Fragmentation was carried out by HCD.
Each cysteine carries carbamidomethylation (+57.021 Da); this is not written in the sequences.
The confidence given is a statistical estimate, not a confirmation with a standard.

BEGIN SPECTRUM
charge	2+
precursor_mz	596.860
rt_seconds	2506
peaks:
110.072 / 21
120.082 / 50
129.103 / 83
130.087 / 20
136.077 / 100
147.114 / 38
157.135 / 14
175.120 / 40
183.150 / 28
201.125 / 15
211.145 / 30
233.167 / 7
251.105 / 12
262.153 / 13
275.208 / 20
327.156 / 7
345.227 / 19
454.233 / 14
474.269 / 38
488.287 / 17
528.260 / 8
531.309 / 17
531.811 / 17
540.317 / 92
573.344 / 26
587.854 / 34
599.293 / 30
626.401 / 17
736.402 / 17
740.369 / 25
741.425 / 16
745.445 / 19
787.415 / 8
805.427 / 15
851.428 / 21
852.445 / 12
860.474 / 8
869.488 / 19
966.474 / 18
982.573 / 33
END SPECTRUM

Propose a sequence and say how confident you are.
* LPLQDHTIKK - 0.99

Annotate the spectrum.
540.317 y9 2+
129.103 y1-H2O
147.114 y1
587.854 precursor-H2O 2+
982.573 y8
211.145 b2
183.150 a2
110.072 imm(H)
275.208 y2
130.087 y1-NH3
869.488 y7
531.811 y9-H2O 2+ isotope
626.401 y5
531.309 y9-H2O 2+
741.425 y6
805.427 b7
454.233 internal PLQD
787.415 b7-H2O

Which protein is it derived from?
Coatomer subunit beta (COPB1, P53618), residues 67 to 76.

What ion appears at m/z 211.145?
The ion b2 accounts for m/z 211.145: the first 2 residues (LP), charge 1+.